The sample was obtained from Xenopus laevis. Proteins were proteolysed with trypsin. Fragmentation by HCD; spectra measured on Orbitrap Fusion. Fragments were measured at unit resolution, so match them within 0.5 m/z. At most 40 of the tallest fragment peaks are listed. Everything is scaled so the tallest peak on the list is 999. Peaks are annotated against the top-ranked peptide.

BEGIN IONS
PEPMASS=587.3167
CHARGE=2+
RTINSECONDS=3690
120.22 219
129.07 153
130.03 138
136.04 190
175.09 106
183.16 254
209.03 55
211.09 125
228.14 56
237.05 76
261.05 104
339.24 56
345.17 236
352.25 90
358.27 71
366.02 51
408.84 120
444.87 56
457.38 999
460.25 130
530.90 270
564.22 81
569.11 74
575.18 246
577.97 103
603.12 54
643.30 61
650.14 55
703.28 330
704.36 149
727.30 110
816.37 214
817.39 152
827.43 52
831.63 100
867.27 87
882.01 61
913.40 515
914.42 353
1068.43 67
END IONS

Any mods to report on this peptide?
Yes, the peptide bears acetylation on the N-terminus.

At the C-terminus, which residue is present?
R, arginine.

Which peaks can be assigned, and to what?
457.38 y8^2+, 913.40 y8, 914.42 y8 isotope, 703.28 y6, 530.90 y9^2+, 575.18 y5, 345.17 y3, 816.37 y7, 704.36 y6 isotope, 460.25 y4, 408.84 y7^2+, 175.09 y1, 261.05 b2, 352.25 y6^2+

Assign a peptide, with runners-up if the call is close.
{"(ac)-AFPLKDDLGR": "99%"}

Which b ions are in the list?
b2.